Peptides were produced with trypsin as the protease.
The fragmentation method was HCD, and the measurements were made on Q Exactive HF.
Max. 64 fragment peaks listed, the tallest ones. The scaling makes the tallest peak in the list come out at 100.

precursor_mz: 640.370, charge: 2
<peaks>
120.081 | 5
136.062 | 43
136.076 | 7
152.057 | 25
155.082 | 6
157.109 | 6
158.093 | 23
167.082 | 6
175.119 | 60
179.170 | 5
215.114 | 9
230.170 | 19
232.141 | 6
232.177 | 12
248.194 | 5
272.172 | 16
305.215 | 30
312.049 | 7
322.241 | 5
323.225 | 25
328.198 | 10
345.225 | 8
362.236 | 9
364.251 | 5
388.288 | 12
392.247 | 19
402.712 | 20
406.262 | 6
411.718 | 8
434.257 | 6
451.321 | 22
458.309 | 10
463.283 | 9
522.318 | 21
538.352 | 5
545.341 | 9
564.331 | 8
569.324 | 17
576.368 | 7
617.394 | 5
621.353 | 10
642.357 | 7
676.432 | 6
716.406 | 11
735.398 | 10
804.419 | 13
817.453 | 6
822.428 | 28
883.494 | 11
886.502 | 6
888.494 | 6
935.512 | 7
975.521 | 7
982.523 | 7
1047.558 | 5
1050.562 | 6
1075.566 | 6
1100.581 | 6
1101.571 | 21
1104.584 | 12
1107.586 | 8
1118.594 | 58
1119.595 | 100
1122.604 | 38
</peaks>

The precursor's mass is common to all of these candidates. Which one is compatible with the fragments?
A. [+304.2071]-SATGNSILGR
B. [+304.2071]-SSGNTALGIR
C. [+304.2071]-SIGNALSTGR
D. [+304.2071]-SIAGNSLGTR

Answer: A

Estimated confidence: firm
Explained peaks: 157.109 -> y1-18; 158.093 -> y1-17; 175.119 -> y1; 215.114 -> y2-17; 232.141 -> y2; 305.215 -> cleaved tag; 328.198 -> y3-17; 345.225 -> y3; 364.251 -> a1; 392.247 -> b1; 458.309 -> y4; 463.283 -> b2; 545.341 -> y5; 564.331 -> b3; 621.353 -> b4; 642.357 -> y6-17; 716.406 -> y7; 735.398 -> b5; 804.419 -> b6-18; 817.453 -> y8; 822.428 -> b6; 888.494 -> y9; 935.512 -> b7